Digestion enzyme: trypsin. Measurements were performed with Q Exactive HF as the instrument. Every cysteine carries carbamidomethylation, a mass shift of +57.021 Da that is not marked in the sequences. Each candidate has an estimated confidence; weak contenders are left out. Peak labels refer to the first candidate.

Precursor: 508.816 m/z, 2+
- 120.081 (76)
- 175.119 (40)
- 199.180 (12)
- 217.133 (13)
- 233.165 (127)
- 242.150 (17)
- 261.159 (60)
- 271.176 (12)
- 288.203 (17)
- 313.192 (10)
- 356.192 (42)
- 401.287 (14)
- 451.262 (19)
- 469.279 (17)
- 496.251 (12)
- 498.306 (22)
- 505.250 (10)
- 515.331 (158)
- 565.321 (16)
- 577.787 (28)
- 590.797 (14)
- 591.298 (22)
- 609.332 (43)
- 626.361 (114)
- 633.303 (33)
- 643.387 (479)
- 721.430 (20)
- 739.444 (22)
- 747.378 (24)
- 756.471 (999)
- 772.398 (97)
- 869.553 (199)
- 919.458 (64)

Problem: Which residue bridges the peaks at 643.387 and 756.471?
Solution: It works out to 113.084, which fits leucine or isoleucine (L/I) (residue mass 113.084).

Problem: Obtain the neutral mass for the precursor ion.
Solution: 1015.617 Da = 2 × (m/z − 1.00728).

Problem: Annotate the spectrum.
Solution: 120.081 immonium F, 175.119 y(1), 233.165 a(2), 242.150 int(IQ), 261.159 b(2), 271.176 y(2)-NH3, 288.203 y(2), 356.192 int(IQN), 401.287 y(3), 469.279 int(LIQN), 498.306 y(4)-NH3, 515.331 y(4), 626.361 y(5)-NH3, 643.387 y(5), 739.444 y(6)-NH3, 756.471 y(6), 869.553 y(7)

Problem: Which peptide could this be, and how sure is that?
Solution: FLIQNIIR
P(correct): 99%